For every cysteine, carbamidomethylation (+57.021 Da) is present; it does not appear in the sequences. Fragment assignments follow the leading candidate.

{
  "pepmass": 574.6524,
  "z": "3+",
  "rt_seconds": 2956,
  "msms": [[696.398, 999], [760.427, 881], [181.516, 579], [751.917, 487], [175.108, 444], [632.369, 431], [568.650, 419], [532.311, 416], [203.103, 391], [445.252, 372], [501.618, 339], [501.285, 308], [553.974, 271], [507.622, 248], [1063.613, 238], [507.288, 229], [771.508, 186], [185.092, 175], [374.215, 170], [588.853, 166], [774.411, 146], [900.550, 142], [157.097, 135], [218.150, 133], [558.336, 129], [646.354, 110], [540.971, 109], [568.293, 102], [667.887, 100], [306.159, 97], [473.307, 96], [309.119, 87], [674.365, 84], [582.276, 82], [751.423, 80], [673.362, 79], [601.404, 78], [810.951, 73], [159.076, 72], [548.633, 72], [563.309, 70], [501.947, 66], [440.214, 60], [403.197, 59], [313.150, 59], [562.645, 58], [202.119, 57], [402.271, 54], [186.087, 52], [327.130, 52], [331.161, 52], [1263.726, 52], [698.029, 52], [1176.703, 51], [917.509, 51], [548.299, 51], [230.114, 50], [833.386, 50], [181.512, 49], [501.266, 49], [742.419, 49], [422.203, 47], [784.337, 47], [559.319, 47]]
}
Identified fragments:
159.076	internal AS
175.108	a2
185.092	b2-H2O
186.087	internal QG
202.119	internal TQ-CO
203.103	b2
218.150	y2
230.114	internal TQ
313.150	b3-H2O
331.161	b3
402.271	y4
473.307	y5
507.288	y15³⁺
507.622	y15³⁺ iso1
532.311	y10²⁺
540.971	y16³⁺
568.650	prec-H2O³⁺
588.853	y11²⁺
601.404	y6
632.369	y12²⁺
667.887	y13²⁺
696.398	y14²⁺
751.423	y15-H2O²⁺
751.917	y15-NH3²⁺
760.427	y15²⁺
771.508	y8
810.951	y16²⁺
900.550	y9
1063.613	y10
1176.703	y11
1263.726	y12
Suggested sequence: TTQGASIYEGLKAALAK - 99%
Modified residues: none | Elemental formula: C76H128N20O25 | Calculated mass: 1720.9359 Da | Intensity explained: 64% | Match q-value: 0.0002 | Precursor neutral mass: 1720.935 Da | Order taken from the database: G10-L11, A14-L15, A16-K17

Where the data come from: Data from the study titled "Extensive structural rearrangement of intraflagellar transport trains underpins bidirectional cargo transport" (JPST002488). Source species: Chlamydomonas reinhardtii. The sample: strain: CC-4422 (dhc1b-3, mt+); genotype: dhc1b-3 temperature-sensitive dynein-2 heavy chain mutant; material: cilia; treatment: 34 °C for 10 hours, in situ DSSO cross-linking; medium: Tris-acetate-phosphate (TAP); extract: DSSO cross-linked peptides, size exclusion chromatography fraction; fraction: SEC C4. Proteolysis was carried out with trypsin. The instrument used was Orbitrap Eclipse.